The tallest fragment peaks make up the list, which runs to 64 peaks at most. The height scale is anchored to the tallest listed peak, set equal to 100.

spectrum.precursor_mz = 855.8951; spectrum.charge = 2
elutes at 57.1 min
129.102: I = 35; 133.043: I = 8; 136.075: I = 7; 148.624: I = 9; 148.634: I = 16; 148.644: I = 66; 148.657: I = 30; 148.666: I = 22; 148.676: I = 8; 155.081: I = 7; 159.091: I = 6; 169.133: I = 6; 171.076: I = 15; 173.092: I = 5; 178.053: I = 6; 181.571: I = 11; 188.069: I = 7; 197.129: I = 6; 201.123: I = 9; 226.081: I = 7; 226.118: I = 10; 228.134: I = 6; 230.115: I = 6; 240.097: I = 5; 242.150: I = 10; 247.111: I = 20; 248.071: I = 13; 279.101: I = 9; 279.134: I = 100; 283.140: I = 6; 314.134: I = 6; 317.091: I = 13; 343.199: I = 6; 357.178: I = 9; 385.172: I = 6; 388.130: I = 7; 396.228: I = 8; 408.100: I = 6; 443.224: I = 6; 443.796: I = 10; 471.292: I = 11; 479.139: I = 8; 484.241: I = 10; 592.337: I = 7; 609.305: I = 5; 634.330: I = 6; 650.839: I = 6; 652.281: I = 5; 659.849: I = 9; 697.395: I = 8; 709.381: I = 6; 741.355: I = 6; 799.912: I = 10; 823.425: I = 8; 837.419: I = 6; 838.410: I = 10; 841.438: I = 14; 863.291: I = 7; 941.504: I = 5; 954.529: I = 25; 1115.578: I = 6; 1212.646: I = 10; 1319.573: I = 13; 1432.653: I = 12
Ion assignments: 133.043 -> imm(C(cam)); 136.075 -> imm(Y); 230.115 -> int(SAA); 248.071 -> b2; 279.134 -> y2; 314.134 -> int(PSE); 343.199 -> int(SAAI); 385.172 -> int(APSE); 408.100 -> b3; 479.139 -> b4; 484.241 -> int(PSEAV); 1319.573 -> b13; 1432.653 -> b14
Call: SC(cam)C(cam)APSEAVKSAAIPY, probability 90%
Modified residues: carbamidomethylation on C2 and carbamidomethylation on C3
Explained intensity: 26%
Cleavages seen: 5 of 15
Protein: Nischarin (NISCH, Q9Y2I1)
Organism: Homo sapiens
Termini: one end was not made by the enzyme

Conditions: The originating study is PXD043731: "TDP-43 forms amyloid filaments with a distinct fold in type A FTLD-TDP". Derived from Homo sapiens. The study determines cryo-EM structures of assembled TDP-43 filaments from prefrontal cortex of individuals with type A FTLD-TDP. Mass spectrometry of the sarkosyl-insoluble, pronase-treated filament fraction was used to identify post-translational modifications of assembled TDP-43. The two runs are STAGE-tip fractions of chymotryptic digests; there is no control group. Protein cleavage by chymotrypsin. How were the spectra acquired? On Orbitrap Eclipse, using HCD.